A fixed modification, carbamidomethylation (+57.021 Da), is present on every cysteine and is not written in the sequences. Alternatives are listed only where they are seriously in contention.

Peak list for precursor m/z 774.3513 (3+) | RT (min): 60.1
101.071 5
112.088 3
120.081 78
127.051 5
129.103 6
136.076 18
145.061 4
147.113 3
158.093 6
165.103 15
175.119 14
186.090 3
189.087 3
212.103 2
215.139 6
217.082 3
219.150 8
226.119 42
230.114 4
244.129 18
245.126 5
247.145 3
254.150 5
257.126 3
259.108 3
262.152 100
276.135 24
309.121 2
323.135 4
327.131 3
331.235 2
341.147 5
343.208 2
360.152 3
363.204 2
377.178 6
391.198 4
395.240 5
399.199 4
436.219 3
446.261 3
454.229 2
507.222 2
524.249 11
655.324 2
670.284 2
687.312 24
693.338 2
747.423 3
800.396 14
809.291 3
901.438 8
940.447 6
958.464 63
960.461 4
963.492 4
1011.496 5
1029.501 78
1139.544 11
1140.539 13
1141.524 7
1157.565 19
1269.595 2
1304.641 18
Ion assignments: y1 +K = 147.11, y3 +AL = 331.24, y4 +D = 446.26, y7 +STL = 747.42, y9 +SE = 963.49, b7 = 809.29, y1-H2O = 129.10, a2 = 145.06, Y immonium = 136.08
Ranking:
  DGDDDKYYDSALSESTLDALK - probable, 90%
Elemental formula: C98H149N23O42
Mass error: +3.9 ppm
Bonds covered: 6 of 20
Order not fixed by the main ion series: D1-Y7, Y8-L12, S13-E14, S15-L17, A19-L20

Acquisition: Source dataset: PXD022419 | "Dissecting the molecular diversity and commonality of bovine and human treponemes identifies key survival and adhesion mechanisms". Conditions of this sample: material: cell pellet. The enzyme used for digestion was trypsin. Spectra were acquired on Q Exactive.